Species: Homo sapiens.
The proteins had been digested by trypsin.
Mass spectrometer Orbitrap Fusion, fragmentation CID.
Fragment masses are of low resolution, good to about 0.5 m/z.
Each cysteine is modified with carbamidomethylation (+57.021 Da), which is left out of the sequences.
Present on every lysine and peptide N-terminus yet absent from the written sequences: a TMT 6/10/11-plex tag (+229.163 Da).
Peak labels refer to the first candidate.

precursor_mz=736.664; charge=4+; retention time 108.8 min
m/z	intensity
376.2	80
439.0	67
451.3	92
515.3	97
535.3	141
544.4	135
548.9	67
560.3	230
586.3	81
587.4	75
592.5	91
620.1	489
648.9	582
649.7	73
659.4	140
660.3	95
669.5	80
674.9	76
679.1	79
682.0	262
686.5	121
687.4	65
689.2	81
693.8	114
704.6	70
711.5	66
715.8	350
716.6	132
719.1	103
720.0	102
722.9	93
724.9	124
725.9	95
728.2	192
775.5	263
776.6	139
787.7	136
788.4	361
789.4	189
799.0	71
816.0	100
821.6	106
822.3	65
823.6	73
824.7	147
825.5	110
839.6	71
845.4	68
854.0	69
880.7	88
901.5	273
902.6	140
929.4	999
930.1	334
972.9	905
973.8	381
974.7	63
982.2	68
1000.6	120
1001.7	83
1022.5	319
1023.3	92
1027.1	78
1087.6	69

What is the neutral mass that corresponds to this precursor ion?
The value is 2942.627 Da, the product of (m/z − 1.00728) and 4.

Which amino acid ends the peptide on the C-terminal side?
The residue is arginine (R).

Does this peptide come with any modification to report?
No.

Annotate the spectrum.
{"839.6": "y5", "880.7": "y13^2", "929.4": "y14^2", "972.9": "y15^2", "648.9": "y15^3", "1022.5": "y16^2", "682.0": "y16^3", "515.3": "b3", "586.3": "b4", "788.4": "b6", "901.5": "b7", "1000.6": "b8", "1087.6": "b9", "930.1": "b16-18^2", "821.6": "y5-18 or b19^3", "789.4": "b6 iso1", "902.6": "b7 iso1", "1001.7": "b8 iso1"}

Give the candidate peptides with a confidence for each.
GEVASDLVSPANQELHVEKPLPR [99%]